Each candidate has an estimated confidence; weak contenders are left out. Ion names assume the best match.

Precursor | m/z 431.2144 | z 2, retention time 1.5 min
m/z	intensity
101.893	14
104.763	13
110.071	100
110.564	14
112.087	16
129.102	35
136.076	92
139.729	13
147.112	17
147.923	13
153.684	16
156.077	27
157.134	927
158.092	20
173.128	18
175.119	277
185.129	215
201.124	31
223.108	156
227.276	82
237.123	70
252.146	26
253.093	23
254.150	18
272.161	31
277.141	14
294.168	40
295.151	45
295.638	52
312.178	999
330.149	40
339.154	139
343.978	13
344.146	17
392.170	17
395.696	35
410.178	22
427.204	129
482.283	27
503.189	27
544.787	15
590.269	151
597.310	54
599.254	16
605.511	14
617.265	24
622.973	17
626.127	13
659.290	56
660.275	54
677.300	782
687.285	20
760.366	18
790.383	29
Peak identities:
ion	m/z
y1	175.119
y2	312.178
y3	427.204
y4	590.269
y4++	295.638
y5	677.300
y5++	339.154
y6	790.383
y6++	395.696
b2	185.129
b3	272.161
y1-NH3	158.092
y2-H2O	294.168
y2-NH3	295.151
y3-NH3	410.178
y5-H2O	659.290
y5-NH3	660.275
y5-H2O++	330.149
b3-H2O	254.150
a2	157.134
int(LS-CO)	173.128
int(LS)	201.124
int(DH)	253.093
int(SYDH)	503.189
H immonium	110.071
R-NH3 immonium	112.087
Y immonium	136.076
Best hit: ALSYDHR
Confidence: secure
Modified residues: none
Formula: C37H56N12O12
Monoisotopic mass: 860.4141 Da
Error: +0.2 ppm
Backbone bonds with an ion: 6 of 6
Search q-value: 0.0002
Specificity: one end was not made by the enzyme
Residues whose order the peaks leave open: none

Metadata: Digestion of the proteins employed trypsin. Peptides were fragmented with HCD.